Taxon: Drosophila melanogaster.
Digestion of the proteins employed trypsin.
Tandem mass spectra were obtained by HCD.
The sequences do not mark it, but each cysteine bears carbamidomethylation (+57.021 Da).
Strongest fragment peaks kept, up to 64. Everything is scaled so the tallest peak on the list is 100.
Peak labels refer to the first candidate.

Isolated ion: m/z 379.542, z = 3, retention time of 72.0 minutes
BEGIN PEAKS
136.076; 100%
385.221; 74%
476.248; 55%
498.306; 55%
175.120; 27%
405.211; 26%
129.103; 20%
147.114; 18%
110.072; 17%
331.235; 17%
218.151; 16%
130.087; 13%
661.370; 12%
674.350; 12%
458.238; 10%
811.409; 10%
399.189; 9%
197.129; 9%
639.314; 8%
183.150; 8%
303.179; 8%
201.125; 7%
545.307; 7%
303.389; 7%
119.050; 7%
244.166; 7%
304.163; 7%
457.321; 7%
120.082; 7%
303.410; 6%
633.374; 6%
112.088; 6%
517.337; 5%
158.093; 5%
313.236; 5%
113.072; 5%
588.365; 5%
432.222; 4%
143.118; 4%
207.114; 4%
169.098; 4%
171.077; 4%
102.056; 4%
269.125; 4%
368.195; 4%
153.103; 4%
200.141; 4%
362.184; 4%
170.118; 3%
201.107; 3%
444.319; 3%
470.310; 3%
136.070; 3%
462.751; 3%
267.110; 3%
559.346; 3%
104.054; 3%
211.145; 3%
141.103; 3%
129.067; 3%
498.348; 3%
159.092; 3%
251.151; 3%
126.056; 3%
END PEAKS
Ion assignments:
175.120  y1 +R
304.163  y2 +E
405.211  y3 +T
476.248  y4 +A
639.314  y5 +Y
385.221  b3 +RLD
498.306  b4 +L
661.370  b5 +Y
158.093  y1-NH3
458.238  y4-H2O
368.195  b3-NH3
470.310  a4
633.374  a5
102.056  imm. E
112.088  imm. R-NH3
136.076  imm. Y
Putative peptide: RLDLYATER (0.99)
Chemical formula: C49H81N15O16
Intensity explained: 56%
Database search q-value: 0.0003
Protein match: omega-amidase (Dmel\CG8132, Q9VHE4)
Organism: Drosophila melanogaster
Observed mass: 1135.604 Da
Stretches of unproven order: R1-D3
Likely co-fragmented peptide: IPLHELEQR/3 at m/z 378.88, with b2 211.145, y2 303.179, y3 432.222, y4 545.307, y5 674.350, y6 811.409